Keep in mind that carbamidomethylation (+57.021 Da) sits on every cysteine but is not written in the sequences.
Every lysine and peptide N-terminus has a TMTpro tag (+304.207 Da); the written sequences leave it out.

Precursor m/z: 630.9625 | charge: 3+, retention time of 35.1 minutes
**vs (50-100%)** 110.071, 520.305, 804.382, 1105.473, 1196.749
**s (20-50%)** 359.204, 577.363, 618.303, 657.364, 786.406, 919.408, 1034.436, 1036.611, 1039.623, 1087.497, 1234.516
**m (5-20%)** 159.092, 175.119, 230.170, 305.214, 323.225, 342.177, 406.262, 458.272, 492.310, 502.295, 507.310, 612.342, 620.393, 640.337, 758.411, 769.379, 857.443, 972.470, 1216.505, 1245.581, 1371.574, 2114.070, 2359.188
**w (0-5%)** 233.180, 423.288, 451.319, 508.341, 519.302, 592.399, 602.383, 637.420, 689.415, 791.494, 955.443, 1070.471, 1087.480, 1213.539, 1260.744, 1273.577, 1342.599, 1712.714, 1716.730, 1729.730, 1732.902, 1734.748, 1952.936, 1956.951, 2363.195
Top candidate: TNHEADDWCVPSR
P(correct): 99%
Competing matches: none in contention
Mods: only the fixed ones
Elemental formula: C73[13C]7H120N22[15N]2O27S
Mass error: +0.3 ppm
Cleavages seen: 11 of 12
Explained peaks: [(110.07, "immonium H"), (159.09, "immonium W"), (175.12, "y1"), (305.21, "cleaved tag"), (342.18, "y3-NH3"), (359.20, "y3"), (406.26, "b1"), (458.27, "y4"), (492.31, "a2"), (502.30, "b2-H2O"), (520.31, "b2"), (618.30, "y5"), (640.34, "b3-NH3"), (657.36, "b3"), (758.41, "a4"), (769.38, "b4-NH3"), (786.41, "b4"), (804.38, "y6"), (857.44, "b5"), (919.41, "y7"), (955.44, "b6-NH3"), (972.47, "b6"), (1034.44, "y8"), (1070.47, "b7-NH3"), (1087.50, "b7"), (1105.47, "y9"), (1216.51, "y10-H2O"), (1234.52, "y10"), (1245.58, "a8"), (1273.58, "b8"), (1371.57, "y11")]

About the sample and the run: The material is from Rattus norvegicus. Experimental condition: material: hippocampus; time: aged (70 weeks old at start); tmt mix: ethanol gavage and water gavage rats; fraction: 10. Enzyme used for proteolysis: trypsin. For these measurements the instrument was Q Exactive HF.